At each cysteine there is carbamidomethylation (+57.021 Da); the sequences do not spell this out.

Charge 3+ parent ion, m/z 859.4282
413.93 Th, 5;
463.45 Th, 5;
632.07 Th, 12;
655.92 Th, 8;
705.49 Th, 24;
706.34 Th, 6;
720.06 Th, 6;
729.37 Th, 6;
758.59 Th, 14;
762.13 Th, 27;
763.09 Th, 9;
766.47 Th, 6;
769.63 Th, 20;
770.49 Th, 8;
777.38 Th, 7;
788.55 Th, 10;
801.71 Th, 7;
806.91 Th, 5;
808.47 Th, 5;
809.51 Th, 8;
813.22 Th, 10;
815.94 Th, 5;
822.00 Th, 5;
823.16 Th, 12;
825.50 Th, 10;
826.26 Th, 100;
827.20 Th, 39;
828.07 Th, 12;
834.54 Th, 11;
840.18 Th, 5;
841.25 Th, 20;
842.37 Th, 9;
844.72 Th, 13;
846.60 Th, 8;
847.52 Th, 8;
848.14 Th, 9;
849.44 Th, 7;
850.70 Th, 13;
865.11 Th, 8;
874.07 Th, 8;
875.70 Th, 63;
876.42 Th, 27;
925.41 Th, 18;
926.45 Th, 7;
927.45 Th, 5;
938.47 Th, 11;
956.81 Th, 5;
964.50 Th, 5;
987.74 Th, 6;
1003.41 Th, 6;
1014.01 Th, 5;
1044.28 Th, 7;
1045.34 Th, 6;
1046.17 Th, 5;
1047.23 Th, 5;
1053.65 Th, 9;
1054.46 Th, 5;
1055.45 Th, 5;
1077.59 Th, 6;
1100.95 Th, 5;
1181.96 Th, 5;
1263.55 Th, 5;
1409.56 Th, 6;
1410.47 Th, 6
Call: ETAEAFLGHPVTNAVITVPAYFND
Probability correct: 70%
Precursor neutral mass: 2575.263 Da
Peak assignments:
- b(16)^2, 826.26
- b(17)^2, 876.42
- b(15)^2, 769.63
- b(9)-H2O, 938.47
- y(7), 825.50
- b(10), 1053.65
- b(14)^2, 720.06
- y(7)-NH3, 808.47
- b(10) iso1, 1054.46
- y(18)^2, 964.50

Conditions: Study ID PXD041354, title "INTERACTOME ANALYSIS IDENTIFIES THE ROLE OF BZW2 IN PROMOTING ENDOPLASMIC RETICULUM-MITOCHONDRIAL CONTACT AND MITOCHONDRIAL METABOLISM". In terms of species, the sample is from Homo sapiens. Proteins were cut into peptides with trypsin. Mass spectrometer: Orbitrap Fusion. Fragmentation method: CID. Fragment m/z values are accurate only to about 0.5.